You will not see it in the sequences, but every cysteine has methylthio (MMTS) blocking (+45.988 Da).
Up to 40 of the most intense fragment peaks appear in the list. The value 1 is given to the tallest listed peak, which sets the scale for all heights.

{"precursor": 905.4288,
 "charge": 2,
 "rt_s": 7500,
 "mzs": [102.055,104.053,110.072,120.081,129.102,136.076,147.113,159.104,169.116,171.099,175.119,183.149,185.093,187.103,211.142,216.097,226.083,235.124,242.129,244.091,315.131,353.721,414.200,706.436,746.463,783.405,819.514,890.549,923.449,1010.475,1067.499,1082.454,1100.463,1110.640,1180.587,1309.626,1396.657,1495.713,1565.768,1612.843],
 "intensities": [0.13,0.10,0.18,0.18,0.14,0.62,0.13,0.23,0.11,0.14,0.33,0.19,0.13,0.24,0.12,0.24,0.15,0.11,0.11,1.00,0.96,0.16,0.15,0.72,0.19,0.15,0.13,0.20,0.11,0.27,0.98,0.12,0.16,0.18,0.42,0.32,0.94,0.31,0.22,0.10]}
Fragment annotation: 102.06 (imm(E)), 120.08 (imm(F)), 175.12 (y1+), 216.10 (a2+), 226.08 (b2-H2O+), 244.09 (b2+), 315.13 (b3+), 414.20 (b4+), 923.45 (y7+), 1010.48 (y8+), 1067.50 (y9+), 1180.59 (y10+), 1309.63 (y11+), 1396.66 (y12+), 1495.71 (y13+)
Candidate sequences:
1. NEAVSEIGSTFEELER (confidence 99%)
Modified residues: none | Precursor mass error: +0.1 ppm | Protein: RING-type E3 ubiquitin transferase (TRIM3, A0A8V0X2Y8) | Residues: 316-331 | Observed mass: 1808.843 Da

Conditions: Sample: Gallus gallus. Experimental condition: strain: specific-pathogen-free White Leghorn; material: spleen; time: 4 days post-infection. The digesting enzyme was trypsin. Mass spectrometer used: Q Exactive.